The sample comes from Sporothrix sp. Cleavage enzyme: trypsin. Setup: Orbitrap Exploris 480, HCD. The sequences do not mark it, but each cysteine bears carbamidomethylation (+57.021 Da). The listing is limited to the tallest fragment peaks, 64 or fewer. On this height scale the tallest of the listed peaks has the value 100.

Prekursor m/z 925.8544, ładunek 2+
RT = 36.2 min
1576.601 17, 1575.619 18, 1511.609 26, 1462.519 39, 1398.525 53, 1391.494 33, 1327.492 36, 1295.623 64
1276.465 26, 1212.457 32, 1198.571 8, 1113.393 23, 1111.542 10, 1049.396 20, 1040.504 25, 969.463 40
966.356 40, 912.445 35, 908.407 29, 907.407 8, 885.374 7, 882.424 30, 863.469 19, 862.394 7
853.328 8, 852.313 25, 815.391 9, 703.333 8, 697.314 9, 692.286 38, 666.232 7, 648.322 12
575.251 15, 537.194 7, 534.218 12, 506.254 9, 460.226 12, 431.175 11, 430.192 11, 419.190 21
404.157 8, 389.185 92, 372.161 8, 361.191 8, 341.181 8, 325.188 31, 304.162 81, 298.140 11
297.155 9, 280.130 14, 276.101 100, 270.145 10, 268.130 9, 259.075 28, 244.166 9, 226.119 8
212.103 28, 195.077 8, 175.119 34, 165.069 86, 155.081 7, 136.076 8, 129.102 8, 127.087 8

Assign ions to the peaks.
y1 175.119
y2 304.162
y3 419.190
y4 534.218
y6 692.286
y7 852.313
y8 966.356
y9 1113.393
y10 1276.465
y11 1391.494
y12 1462.519
y13 1575.619
b2 276.101
b3 389.185
b4 460.226
b5 575.251
y9-CH4SO 1049.396
y10-CH4SO 1212.457
y11-CH4SO 1327.492
y12-CH4SO 1398.525
y13-CH4SO 1511.609
b2-CH4SO 212.103
b2-NH3 259.075
b3-CH4SO 325.188
b3-NH3 372.161
a3 361.191
Y immonium 136.076

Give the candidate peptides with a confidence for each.
M[Oxidation]QLADYM[Oxidation]NCGTDDER
Assignment confidence: very strong

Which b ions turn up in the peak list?
b2, b3, b4 and b5.